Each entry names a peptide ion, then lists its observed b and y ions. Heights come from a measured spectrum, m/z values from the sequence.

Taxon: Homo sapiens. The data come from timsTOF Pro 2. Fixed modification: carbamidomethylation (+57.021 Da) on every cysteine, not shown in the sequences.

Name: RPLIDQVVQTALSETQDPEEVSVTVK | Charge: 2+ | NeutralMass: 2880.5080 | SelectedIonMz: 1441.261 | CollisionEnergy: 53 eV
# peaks
446.297 999 = y4
595.356 869 = b5
890.483 434 = y8
987.536 521 = y9
1230.621 478 = y11
1547.744 565 = y14
//

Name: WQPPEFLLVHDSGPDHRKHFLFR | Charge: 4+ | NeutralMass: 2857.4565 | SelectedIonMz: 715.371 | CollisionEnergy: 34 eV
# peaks
315.145 294 = b2
570.831 553 = y8^2+
582.340 526 = y4
705.381 375 = y11^2+
748.897 446 = y12^2+
806.411 214 = y13^2+
874.940 999 = y14^2+
924.474 107 = y15^2+
981.016 214 = y16^2+
1111.093 89 = y18^2+
1212.603 268 = b20^2+
//

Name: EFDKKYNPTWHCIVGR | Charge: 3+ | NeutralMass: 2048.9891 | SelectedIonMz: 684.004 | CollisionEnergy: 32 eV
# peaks
371.195 488 = y6^2+
392.145 173 = b3
406.203 370 = b6^2+
444.293 260 = y4
463.224 173 = b7^2+
464.235 401 = y7^2+
520.240 79 = b4
563.285 999 = y9^2+
604.324 433 = y5
620.306 330 = y10^2+
648.335 157 = b5
701.838 189 = y11^2+
741.382 582 = y6
765.885 212 = y12^2+
811.398 197 = b6
829.933 362 = y13^2+
887.446 205 = y14^2+
925.441 165 = b7
927.462 464 = y7
938.446 87 = b15^2+
1125.562 79 = y9
1309.621 79 = b10
1402.668 370 = y11
//

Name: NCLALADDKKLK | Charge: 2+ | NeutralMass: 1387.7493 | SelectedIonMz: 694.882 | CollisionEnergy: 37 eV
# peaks
260.197 632 = y2
275.081 999 = b2
388.165 823 = b3
388.292 309 = y3
459.202 896 = b4
516.387 588 = y4
631.414 632 = y5
643.323 999 = b6
746.441 353 = y6
817.478 867 = y7
930.562 382 = y8
1001.599 602 = y9
1114.683 793 = y10
//

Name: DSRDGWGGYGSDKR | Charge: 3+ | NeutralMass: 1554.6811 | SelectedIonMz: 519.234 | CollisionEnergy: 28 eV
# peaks
281.651 329 = y5^2+
303.214 670 = y2
359.167 284 = b3
363.182 509 = y6^2+
387.662 64 = b7^2+
391.693 619 = y7^2+
418.241 251 = y3
420.204 322 = y8^2+
474.194 245 = b4
505.273 335 = y4
531.216 716 = b5
541.754 342 = y10^2+
562.294 999 = y5
599.268 432 = y11^2+
691.292 77 = b13^2+
717.295 245 = b6
720.834 226 = y13^2+
725.358 290 = y6
774.317 374 = b7
782.379 161 = y7
831.338 528 = b8
839.401 419 = y8
994.401 187 = b9
1025.480 77 = y9
1138.455 161 = b11
//

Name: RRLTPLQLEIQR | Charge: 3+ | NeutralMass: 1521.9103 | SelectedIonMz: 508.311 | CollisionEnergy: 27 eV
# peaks
369.243 328 = b6^2+
416.262 375 = y3
433.272 859 = b7^2+
489.814 172 = b8^2+
545.304 687 = y4
549.319 359 = y9^2+
554.335 562 = b9^2+
610.877 780 = b10^2+
658.388 999 = y5
674.907 890 = b11^2+
737.478 156 = b6
786.447 421 = y6
996.584 172 = y8
1210.715 359 = y10
//

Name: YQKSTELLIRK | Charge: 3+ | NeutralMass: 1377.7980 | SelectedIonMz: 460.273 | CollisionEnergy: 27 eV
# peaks
265.195 563 = y4^2+
292.129 335 = b2
303.214 254 = y2
386.258 183 = y6^2+
416.298 568 = y3
420.224 122 = b3
480.298 112 = y8^2+
482.261 117 = b8^2+
507.256 61 = b4
529.382 999 = y4
544.345 254 = y9^2+
608.304 51 = b5
608.375 208 = y10^2+
642.466 563 = y5
737.346 233 = b6
771.509 294 = y6
872.556 314 = y7
959.588 122 = y8
//

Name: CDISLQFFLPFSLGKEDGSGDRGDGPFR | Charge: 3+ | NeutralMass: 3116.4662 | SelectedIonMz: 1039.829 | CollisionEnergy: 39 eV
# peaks
276.065 615 = b2
389.149 154 = b3
476.262 615 = y4
560.760 999 = y11^2+
589.265 269 = b5
591.289 628 = y5
618.274 282 = y12^2+
717.324 128 = b6
864.392 435 = b7
997.472 282 = y19^2+
1157.538 269 = b21^2+
1265.111 410 = y23^2+
1321.613 423 = b24^2+
1321.654 768 = y24^2+
1365.170 602 = y25^2+
1421.712 282 = y26^2+
//

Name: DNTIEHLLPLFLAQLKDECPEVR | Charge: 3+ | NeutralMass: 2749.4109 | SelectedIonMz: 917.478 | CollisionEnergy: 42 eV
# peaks
331.125 348 = b3
403.230 999 = y3
444.209 145 = b4
517.269 854 = b9^2+
573.285 767 = y9^2+
573.811 319 = b10^2+
672.832 145 = y11^2+
789.356 145 = y6
803.435 622 = b14^2+
904.383 796 = y7
936.479 188 = b8
1021.061 290 = y17^2+
1032.478 159 = y8
1089.591 333 = y18^2+
1146.615 188 = b10
1154.112 145 = y19^2+
1210.654 159 = y20^2+
1239.123 348 = b21^2+
//

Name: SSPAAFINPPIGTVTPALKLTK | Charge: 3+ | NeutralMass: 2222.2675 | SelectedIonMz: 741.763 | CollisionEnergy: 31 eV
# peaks
272.124 333 = b3
343.161 555 = b4
361.245 423 = y3
385.760 270 = y7^2+
414.198 486 = b5
436.284 270 = y8^2+
485.818 479 = y9^2+
489.340 76 = y4
561.267 153 = b6
564.853 368 = y11^2+
669.921 222 = y13^2+
673.461 69 = y6
674.351 69 = b7
718.448 999 = y14^2+
770.513 409 = y7
775.469 590 = y15^2+
788.394 486 = b8
832.011 666 = y16^2+
871.561 160 = y8
905.545 416 = y17^2+
941.064 673 = y18^2+
970.630 264 = y9
976.583 340 = y19^2+
1025.109 444 = y20^2+
1071.677 69 = y10
1128.699 160 = y11
1338.836 347 = y13
1435.888 69 = y14
//

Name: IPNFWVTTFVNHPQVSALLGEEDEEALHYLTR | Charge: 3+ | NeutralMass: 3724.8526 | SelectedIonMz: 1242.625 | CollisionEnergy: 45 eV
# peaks
389.251 161 = y3
472.255 177 = b4
552.314 596 = y4
658.335 999 = b5
689.373 370 = y5
802.457 338 = y6
929.963 354 = y16^2+
973.479 758 = y17^2+
1002.537 580 = y8
1083.081 435 = b19^2+
1087.042 193 = y19^2+
1135.569 532 = y20^2+
1205.635 725 = b10
1246.606 161 = y10
1261.120 419 = y22^2+
1384.188 580 = y24^2+
1434.712 177 = y25^2+
1462.709 628 = b26^2+
1485.236 500 = y26^2+
1519.251 193 = b27^2+
1534.770 161 = y27^2+
1627.809 161 = y28^2+
1669.312 338 = b29^2+
//

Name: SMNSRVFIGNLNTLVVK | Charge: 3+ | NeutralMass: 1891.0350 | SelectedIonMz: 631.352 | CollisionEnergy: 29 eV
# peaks
219.080 874 = b2
345.250 458 = y3
411.700 219 = b7^2+
458.334 104 = y4
468.242 645 = b8^2+
559.381 510 = y5
576.256 104 = b5
609.366 864 = y11^2+
610.316 999 = b11^2+
673.424 812 = y6
675.324 270 = b6
717.862 343 = b13^2+
786.508 114 = y7
822.393 989 = b7
837.489 728 = y15^2+
900.551 270 = y8
935.477 250 = b8
957.573 458 = y9
1070.657 468 = y10
1106.541 260 = b10
//

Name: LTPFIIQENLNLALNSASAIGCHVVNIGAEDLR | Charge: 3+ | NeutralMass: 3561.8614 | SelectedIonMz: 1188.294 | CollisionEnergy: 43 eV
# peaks
532.273 370 = y4
572.344 602 = b5
720.357 137 = y13^2+
773.415 452 = y7
813.487 192 = b7
855.933 520 = y16^2+
942.529 370 = b8
986.527 370 = y9
991.989 137 = y19^2+
1084.050 999 = y21^2+
1169.656 835 = b10
1311.177 602 = y25^2+
1375.698 383 = y26^2+
1396.783 137 = b12
1439.706 383 = y13
//

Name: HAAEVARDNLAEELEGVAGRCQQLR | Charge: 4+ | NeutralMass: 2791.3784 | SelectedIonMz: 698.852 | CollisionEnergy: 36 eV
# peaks
280.140 473 = b3
409.183 126 = b4
416.262 662 = y3
459.240 368 = y7^2+
482.733 294 = b9^2+
539.275 452 = b10^2+
572.804 358 = y10^2+
637.325 463 = y11^2+
639.315 400 = b12^2+
693.867 558 = y12^2+
703.837 683 = b13^2+
704.351 368 = y5
735.390 568 = b7
758.388 400 = y13^2+
822.910 999 = y14^2+
850.417 747 = b8
853.411 505 = b16^2+
858.428 410 = y15^2+
914.970 379 = y16^2+
938.463 221 = b18^2+
1029.505 526 = y18^2+
1045.025 284 = b20^2+
//